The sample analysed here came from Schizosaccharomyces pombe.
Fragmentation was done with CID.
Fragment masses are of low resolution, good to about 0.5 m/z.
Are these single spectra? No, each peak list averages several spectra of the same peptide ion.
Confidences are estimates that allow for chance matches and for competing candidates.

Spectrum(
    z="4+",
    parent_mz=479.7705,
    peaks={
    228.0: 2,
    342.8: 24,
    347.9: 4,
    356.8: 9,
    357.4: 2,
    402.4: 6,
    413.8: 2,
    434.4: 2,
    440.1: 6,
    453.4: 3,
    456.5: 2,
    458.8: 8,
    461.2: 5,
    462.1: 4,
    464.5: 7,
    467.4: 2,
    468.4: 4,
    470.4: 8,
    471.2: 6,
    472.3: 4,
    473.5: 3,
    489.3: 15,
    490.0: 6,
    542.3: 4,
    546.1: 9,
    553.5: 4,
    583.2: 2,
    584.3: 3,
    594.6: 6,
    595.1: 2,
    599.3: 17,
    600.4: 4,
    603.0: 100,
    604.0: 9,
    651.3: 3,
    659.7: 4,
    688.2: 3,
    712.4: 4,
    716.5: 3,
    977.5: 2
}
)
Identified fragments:
| m/z | ion |
|---|---|
| 356.8 | b8(2+) |
| 413.8 | b9(2+) |
| 470.4 | b10(2+) |
| 489.3 | y9(2+) |
| 542.3 | b6 |
| 546.1 | y10(2+) |
| 583.2 | y5 |
| 599.3 | b7 |
| 600.4 | b7 isotope |
| 603.0 | y11(2+) |
| 712.4 | b8 |
| 977.5 | y9 |
Top candidate: KEGGLGGINIPLLADPSHK [99%]
Calculated mass: 1915.0527 Da | Matched intensity: 56% | Cleavages seen: 6 of 18 | Protein's organism: Schizosaccharomyces pombe